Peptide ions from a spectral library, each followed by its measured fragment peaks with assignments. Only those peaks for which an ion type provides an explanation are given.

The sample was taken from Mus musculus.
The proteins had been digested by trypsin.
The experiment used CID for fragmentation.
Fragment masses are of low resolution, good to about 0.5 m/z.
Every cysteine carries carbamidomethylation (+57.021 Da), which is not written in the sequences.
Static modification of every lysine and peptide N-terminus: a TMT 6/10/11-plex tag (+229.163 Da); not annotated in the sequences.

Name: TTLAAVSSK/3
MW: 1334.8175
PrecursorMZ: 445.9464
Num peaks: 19
275.74 12 y3 2+
325.23 5 y4 2+
344.24 14 b5 2+
376.17 37 y1
377.13 6 y1 isotope
393.79 100 b6 2+
428.16 12 b7-H2O 2+
437.27 77 b7 2+
439.94 48 precursor-H2O 3+
463.16 34 y2
464.10 5 y2 isotope
471.80 58 b8-H2O 2+
480.79 14 b8 2+
550.19 46 y3
551.25 7 y3 isotope
687.20 20 b5
688.21 6 b5 isotope
786.28 7 b6
787.14 3 b6 isotope
Confidence: 0.99

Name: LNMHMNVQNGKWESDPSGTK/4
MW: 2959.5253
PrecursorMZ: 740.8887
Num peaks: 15
363.05 11 b4 2+
534.19 14 y3
535.41 34 b7 2+
576.32 26 b11 3+
599.30 26 b8 2+
621.14 13 y4
681.16 40 b13 3+
718.23 74 y5
719.15 32 y5 isotope
748.53 100 b15 3+
780.98 14 b16 3+
825.32 18 y11 2+
882.34 18 y12 2+
946.90 21 y13 2+
996.14 12 y14 2+
Confidence: 0.99

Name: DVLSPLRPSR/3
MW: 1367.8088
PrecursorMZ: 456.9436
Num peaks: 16
175.03 7 y1
359.16 35 y3
362.17 12 b5-H2O 2+
406.73 10 y7 2+
444.08 26 b2
450.93 88 precursor-H2O 3+
463.31 7 y8 2+
498.14 21 y4-NH3
505.79 28 b7 2+
512.83 100 y9 2+
557.15 48 b3
597.98 41 b9 2+
611.16 13 y5-NH3
626.31 23 b4-H2O
644.22 49 b4
645.22 8 b4 isotope
Confidence: 0.99

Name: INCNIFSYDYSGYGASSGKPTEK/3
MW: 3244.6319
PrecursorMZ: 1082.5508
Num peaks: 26
602.65 10 y7 2+
646.24 8 y8 2+
681.82 9 y9 2+
703.17 50 y4
710.24 12 y10 2+
731.26 9 b4
791.62 8 y11 2+
820.22 10 y12 2+
844.20 17 b5
863.77 17 y13 2+
945.48 100 y14 2+
991.18 16 b6
1060.41 11 y5
1117.42 8 y6
1127.96 15 y17 2+
1201.31 14 y18 2+
1204.49 8 y7
1258.00 10 y19 2+
1272.49 41 b19 2+
1291.58 9 y8
1315.24 8 y20 2+
1356.42 46 b9
1357.34 13 b9 isotope
1419.62 16 y10
1435.49 20 b22 2+
1452.00 15 y22 2+
Confidence: 0.99